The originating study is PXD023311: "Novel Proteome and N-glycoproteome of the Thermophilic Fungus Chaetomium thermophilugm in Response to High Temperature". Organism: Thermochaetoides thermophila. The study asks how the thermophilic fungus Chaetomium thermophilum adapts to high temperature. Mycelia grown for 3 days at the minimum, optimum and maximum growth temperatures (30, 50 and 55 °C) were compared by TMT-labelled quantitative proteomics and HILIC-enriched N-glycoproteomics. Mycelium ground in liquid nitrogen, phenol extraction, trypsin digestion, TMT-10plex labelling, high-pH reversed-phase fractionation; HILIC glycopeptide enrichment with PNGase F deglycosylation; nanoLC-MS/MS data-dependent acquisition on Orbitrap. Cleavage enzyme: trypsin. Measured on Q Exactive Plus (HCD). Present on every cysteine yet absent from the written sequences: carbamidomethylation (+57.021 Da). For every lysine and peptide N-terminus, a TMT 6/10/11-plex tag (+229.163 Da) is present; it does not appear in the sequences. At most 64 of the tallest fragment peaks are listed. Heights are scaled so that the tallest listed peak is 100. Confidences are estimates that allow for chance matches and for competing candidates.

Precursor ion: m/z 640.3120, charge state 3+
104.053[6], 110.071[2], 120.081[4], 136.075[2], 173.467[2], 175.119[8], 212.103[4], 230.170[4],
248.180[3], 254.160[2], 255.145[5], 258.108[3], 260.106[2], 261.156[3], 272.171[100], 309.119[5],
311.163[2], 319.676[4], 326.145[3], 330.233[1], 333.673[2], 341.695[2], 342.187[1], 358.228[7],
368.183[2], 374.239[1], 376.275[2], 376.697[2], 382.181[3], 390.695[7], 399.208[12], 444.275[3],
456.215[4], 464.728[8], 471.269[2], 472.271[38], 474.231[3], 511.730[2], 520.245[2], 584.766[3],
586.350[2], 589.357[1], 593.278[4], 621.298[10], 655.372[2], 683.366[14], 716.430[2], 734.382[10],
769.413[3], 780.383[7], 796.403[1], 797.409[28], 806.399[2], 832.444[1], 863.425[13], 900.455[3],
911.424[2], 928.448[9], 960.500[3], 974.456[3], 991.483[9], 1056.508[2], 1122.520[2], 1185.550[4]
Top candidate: QNPNNMQELFSDPR
Probability: 99%
Mods: only the fixed ones
Elemental formula: C78[13C]4H128N23[15N]O27S
Theoretical neutral mass: 1917.9206 Da
Mass error: -3.3 ppm
Matched intensity: 77%
Bond coverage: 11 of 13
Protein: Putative heat shock protein (CTHT_0055270, G0SBY8)
Taxon: Chaetomium thermophilum
Order not fixed by the main ion series: P3-N4, S11-D12
Fragment assignments:
  272.17 y2
  472.27 b2
  797.41 b5
  683.37 b4
  863.43 y7
  621.30 y5
  734.38 y6
  928.45 b6
  991.48 y8
  175.12 y1
  358.23 b1
  780.38 b5-NH3
  104.05 immonium M
  255.15 y2-NH3
  120.08 immonium F
  456.22 y4-H2O
  230.17 whole tag
  1185.55 b8
  212.10 int NP
  258.11 int QE
  900.46 a6
  474.23 y4
  769.41 a5
  444.28 a2
  974.46 y8-NH3
  326.15 int NPN
  911.42 b6-NH3
  260.11 int MQ
  1056.51 b7
  254.16 y2-H2O
  1122.52 y9
  655.37 a4
  330.23 a1